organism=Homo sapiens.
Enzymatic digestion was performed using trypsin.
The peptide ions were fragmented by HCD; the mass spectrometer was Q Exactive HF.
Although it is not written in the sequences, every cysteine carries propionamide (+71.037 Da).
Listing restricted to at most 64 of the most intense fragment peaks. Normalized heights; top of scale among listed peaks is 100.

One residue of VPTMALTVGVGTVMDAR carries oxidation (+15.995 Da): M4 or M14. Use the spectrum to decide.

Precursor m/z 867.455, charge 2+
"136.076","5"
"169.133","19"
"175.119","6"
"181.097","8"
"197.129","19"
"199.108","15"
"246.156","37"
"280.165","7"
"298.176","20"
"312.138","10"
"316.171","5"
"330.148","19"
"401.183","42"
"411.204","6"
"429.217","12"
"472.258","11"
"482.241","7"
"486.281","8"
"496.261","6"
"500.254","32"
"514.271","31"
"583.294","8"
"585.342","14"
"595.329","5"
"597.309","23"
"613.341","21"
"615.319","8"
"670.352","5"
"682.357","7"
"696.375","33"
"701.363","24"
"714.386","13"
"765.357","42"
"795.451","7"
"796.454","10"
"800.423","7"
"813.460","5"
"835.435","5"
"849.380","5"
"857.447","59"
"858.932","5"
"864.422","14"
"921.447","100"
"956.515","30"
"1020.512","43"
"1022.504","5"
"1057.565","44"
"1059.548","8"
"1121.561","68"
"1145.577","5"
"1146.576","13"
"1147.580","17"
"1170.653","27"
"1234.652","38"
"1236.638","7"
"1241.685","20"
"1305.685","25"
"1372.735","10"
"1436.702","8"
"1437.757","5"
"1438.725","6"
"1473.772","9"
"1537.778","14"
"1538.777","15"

The residue carrying it is M14: VPTMALTVGVGTVM[Oxidation]DAR. The modification must be on M14, not on M4, to fit y_9 at 921.447, y_10 at 1020.512 and y_11 at 1121.561.

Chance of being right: 99%
Identified fragments: 175.12 -> y_1 +R, 246.16 -> y_2 +A, 765.36 -> y_7, 864.42 -> y_8 +V, 921.45 -> y_9 +G, 1020.51 -> y_10 +V, 1121.56 -> y_11 +T, 1234.65 -> y_12 +L, 1305.69 -> y_13 +A, 1537.78 -> y_15 +TM, 197.13 -> b_2 +VP, 298.18 -> b_3 +T, 429.22 -> b_4 +M, 500.25 -> b_5 +A, 613.34 -> b_6 +L, 714.39 -> b_7 +T, 813.46 -> b_8 +V, 800.42 -> y_8-64, 857.45 -> y_9-64, 956.52 -> y_10-64, 1057.57 -> y_11-64, 1170.65 -> y_12-64, 1241.69 -> y_13-64, 1372.74 -> y_14-64, 1473.77 -> y_15-64, 280.17 -> b_3-18, 411.20 -> b_4-18, 482.24 -> b_5-18, 595.33 -> b_6-18, 696.38 -> b_7-18, 795.45 -> b_8-18, 169.13 -> a_2, 472.26 -> a_5, 585.34 -> a_6, 858.93 -> prec-17^2+, 181.10 -> int PT-18, 199.11 -> int PT, 312.14 -> int PTM-18, 316.17 -> int MAL, 330.15 -> int PTM, 401.18 -> int PTMA, 514.27 -> int PTMAL, 615.32 -> int PTMALT, 1538.78 -> y_15 13C